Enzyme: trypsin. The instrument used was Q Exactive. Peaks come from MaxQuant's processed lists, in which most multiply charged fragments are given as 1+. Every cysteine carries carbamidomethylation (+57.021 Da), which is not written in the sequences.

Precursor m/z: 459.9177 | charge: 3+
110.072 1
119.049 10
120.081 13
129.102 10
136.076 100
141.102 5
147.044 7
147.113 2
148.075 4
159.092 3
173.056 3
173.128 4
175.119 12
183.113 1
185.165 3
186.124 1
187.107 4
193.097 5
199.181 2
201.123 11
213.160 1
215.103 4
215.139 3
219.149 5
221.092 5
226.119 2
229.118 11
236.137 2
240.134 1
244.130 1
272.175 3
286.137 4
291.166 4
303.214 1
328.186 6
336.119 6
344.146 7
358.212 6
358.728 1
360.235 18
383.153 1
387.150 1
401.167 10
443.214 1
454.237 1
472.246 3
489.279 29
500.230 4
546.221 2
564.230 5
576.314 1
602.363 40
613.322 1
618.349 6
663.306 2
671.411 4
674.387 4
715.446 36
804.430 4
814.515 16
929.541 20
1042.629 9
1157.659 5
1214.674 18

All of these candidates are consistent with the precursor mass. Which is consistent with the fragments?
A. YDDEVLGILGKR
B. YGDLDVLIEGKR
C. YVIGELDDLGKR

Answer: B
Matched fragment ions of the b and y series: 4 for A, 14 for B and 4 for C.

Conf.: 99%
Peaks accounted for: 136.076 is Imm-Y | 602.363 is y5 | 715.446 is y6 | 489.279 is y4 | 929.541 is y8 | 360.235 is y3 | 1214.674 is y11 | 814.515 is y7 | 175.119 is y1 | 201.123 is int DL-28 | 229.118 is int DL | 401.167 is int GDLD | 1042.629 is y9 | 344.146 is int DLD | 336.119 is b3 | 328.186 is int LDV | 221.092 is b2 | 1157.659 is y10 | 193.097 is a2 | 564.230 is b5 | 187.107 is int DV-28 | 215.103 is int DV | 286.137 is int GDL | 185.165 is int VL-28 | 173.056 is int GD | 236.137 is y4-18^2+ | 546.221 is b5-18 | 454.237 is precursor-17^3+ | 213.160 is int VL | 186.124 is int GK | 303.214 is y2 | 443.214 is int DLDV